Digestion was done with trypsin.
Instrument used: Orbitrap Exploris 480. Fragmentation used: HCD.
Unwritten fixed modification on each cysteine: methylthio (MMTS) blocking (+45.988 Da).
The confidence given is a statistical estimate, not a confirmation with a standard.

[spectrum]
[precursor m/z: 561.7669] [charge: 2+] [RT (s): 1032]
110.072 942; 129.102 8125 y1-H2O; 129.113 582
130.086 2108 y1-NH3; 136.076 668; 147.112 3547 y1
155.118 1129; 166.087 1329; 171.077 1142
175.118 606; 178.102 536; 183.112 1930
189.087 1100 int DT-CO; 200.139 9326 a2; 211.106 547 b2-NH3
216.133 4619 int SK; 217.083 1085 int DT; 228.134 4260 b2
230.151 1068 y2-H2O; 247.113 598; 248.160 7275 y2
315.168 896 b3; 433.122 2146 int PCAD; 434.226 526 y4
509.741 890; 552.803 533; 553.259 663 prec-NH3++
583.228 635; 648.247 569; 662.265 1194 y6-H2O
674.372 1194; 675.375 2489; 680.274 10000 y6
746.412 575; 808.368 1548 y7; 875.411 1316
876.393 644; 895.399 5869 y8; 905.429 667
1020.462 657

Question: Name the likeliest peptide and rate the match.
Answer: NLSKPCADTK 99%

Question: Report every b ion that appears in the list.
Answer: b2 and b3.